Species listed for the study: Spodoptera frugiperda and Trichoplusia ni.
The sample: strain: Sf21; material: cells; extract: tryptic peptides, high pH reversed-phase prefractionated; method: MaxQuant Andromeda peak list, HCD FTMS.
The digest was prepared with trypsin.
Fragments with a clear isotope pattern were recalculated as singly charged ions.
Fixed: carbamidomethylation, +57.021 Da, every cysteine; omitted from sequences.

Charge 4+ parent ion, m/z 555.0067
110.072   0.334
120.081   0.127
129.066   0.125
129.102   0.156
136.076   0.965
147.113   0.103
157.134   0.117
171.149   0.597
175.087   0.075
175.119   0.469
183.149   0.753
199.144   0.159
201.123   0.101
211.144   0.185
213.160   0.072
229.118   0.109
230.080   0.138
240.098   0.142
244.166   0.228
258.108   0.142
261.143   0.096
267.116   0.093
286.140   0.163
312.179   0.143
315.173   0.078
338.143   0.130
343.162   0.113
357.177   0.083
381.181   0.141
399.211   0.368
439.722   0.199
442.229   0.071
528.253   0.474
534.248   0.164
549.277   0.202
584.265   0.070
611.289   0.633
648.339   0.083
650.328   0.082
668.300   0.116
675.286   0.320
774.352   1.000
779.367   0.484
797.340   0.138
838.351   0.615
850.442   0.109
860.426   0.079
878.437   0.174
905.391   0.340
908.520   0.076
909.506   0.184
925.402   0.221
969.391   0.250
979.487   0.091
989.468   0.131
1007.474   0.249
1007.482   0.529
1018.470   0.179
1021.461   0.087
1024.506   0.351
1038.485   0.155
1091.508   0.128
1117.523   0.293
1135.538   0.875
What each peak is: 175.119 y1, 312.179 y2, 399.211 y3, 528.253 y4, 675.286 y5, 838.351 y6, 969.391 y7, 211.144 b2, 549.277 b5, 650.328 b6, 779.367 b7, 878.437 b8, 439.722 b8^2+, 1007.482 b9, 1135.538 b10, 611.289 y5-CH4SO, 774.352 y6-CH4SO, 905.391 y7-CH4SO, 381.181 b7-H2O^2+, 860.426 b8-H2O, 989.468 b9-H2O, 1117.523 b10-H2O, 183.149 a2, 850.442 a8, 979.487 a9, 201.123 internal-IS, 229.118 internal-EV, 240.098 internal-EQ-H2O, 258.108 internal-EQ, 357.177 internal-VEQ, 110.072 immonium H, 136.076 immonium Y
ID: PISNHTEVEQLMYM[+15.9949]ESHR (firm, 99%)
Theoretical neutral mass: 2215.9990 Da | Precursor mass error: -0.6 ppm | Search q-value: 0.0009 | Residues the ladder does not order: P1-I2, S3-H5